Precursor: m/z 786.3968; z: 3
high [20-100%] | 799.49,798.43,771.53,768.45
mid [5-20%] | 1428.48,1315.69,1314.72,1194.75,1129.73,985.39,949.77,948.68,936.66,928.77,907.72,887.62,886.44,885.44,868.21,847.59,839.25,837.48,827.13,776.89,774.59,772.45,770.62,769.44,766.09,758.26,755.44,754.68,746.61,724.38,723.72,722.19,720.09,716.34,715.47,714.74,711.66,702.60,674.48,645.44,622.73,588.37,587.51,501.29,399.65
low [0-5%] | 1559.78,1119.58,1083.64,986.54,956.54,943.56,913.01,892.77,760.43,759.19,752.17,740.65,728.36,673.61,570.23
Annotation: 501.29 = y4, 588.37 = y5 +S, 798.43 = y7 +PL, 711.66 = y12(2+), 674.48 = b6, 837.48 = b7 +Y, 936.66 = b8 +V, 1083.64 = b9 +F, 673.61 = b11(2+) +FD, 723.72 = b12(2+) +T, 1559.78 = b13 +L, 771.53 = b13-H2O(2+), 799.49 = y7 isotope
Call: MTIQEAYVFFDTLPLSPQEK (90%)
Mods: none
Chemical formula: C109H165N23O33S
Calculated mass: 2356.1661 Da
Error: +1.1 ppm
Backbone bonds with an ion: 9 of 19
Observed mass: 2356.169 Da

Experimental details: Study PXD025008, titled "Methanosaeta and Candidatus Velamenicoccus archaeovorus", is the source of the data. Conditions of this sample: run type: fraction series; organism: Methanosaeta and Candidatus Velamenicoccus archaeovorus (enrichment culture); material: cells; medium: methanogenic medium with limonene as carbon source; extract: 10 000 S pellet (10kS cells); fraction: gel slice 01. The protease here was trypsin. Spectra from LTQ Orbitrap Velos, fragmentation method CID. Fragment masses are of low resolution, good to about 0.5 m/z.